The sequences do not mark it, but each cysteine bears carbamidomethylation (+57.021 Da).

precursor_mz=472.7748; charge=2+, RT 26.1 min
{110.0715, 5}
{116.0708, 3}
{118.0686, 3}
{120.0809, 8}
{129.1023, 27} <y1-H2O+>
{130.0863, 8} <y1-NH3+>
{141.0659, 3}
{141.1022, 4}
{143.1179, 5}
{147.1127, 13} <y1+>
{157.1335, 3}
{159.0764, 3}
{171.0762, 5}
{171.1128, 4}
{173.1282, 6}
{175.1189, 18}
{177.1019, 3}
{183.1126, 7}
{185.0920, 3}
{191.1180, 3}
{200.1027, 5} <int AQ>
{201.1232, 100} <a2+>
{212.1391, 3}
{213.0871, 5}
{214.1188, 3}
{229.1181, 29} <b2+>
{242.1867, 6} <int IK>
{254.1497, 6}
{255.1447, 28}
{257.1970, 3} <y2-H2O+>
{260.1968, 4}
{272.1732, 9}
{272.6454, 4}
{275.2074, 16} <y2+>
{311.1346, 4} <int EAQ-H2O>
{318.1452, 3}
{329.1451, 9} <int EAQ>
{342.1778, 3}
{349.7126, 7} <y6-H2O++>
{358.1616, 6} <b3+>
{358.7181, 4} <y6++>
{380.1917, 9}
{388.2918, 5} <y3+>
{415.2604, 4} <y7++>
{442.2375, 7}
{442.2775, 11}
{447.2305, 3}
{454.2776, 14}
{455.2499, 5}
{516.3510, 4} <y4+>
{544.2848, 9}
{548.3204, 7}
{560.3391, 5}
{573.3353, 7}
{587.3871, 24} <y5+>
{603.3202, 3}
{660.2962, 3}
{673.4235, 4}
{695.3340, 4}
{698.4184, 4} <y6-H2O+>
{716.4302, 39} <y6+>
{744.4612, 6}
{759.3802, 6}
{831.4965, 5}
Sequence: DLEAQIKK
Estimated confidence: 99%
Close rivals: none
Chemical formula: C41H73N11O14
Error: +1.3 ppm
Protein match: ATP synthase subunit alpha (A0A0F7SX45)
Location: 525-532
Observed mass: 943.535 Da
Order not shown by the fragments: none

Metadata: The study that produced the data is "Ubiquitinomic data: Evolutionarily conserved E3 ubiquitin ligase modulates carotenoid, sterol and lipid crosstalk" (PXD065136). organism=Phaffia rhodozyma. Peptides were generated by digestion with trypsin. Instrument used: Q Exactive HF-X. Fragmentation used: HCD.